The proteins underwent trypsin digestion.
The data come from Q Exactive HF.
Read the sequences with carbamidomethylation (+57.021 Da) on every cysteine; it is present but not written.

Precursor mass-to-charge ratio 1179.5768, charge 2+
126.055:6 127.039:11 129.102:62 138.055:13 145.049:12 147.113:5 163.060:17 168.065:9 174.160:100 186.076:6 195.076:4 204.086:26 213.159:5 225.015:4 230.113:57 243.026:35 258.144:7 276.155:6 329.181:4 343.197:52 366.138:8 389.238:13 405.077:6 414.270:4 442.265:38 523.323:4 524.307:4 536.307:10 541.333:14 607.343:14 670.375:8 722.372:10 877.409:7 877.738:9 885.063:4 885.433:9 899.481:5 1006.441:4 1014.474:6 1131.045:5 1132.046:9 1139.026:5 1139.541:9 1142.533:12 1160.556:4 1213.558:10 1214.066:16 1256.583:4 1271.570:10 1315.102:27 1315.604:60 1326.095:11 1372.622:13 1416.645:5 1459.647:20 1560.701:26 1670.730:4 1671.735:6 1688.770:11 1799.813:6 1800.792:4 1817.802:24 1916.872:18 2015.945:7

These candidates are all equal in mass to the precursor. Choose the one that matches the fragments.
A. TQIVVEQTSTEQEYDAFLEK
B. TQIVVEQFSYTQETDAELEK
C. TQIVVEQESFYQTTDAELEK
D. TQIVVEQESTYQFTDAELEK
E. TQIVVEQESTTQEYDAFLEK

A - TQIVVEQTSTEQEYDAFLEK. Totals of matched b and y ions: 23 for A, 13 for B, 13 for C, 13 for D and 19 for E.

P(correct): 99%
What each peak is: 129.102 = y1-H2O+, 147.113 = y1+, 213.159 = int IV, 230.113 = b2+, 258.144 = y2-H2O+, 276.155 = y2+, 343.197 = b3+, 389.238 = y3+, 414.270 = a4+, 442.265 = b4+, 523.323 = b5-H2O+, 524.307 = b5-NH3+, 536.307 = y4+, 541.333 = b5+, 607.343 = y5+, 670.375 = b6+, 722.372 = y6+, 885.433 = y7+, 899.481 = b8+, 1014.474 = y8+, 1142.533 = y9+, 1271.570 = y10+, 1372.622 = y11+, 1459.647 = y12+, 1560.701 = y13+, 1671.735 = y14-NH3+, 1688.770 = y14+, 1817.802 = y15+, 1916.872 = y16+, 2015.945 = y17+